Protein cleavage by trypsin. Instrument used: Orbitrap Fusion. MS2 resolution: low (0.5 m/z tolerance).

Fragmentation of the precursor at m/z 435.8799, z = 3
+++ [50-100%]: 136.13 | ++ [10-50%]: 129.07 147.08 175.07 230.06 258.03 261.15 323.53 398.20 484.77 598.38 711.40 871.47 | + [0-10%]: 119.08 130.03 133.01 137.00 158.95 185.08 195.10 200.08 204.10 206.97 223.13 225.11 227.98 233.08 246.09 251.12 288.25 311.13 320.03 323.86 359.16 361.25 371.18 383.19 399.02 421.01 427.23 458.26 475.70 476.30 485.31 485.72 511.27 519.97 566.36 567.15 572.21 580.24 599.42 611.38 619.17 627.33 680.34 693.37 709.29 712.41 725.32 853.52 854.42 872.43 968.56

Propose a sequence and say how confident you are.
1. SSYPC(+57.02)LSLHGGK | confident

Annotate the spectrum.
mz,ion
136.13,Imm-Y
484.77,y9^2
871.47,y8
711.40,y7
147.08,y1
129.07,y1-H2O
261.15,y3
598.38,y6
398.20,y4
323.53,y9^3
175.07,b2
475.70,y9-H2O^2
712.41,y7+i
399.02,y4+i
872.43,y8+i
968.56,y9
566.36,y10^2
599.42,y6+i
511.27,y5
204.10,y2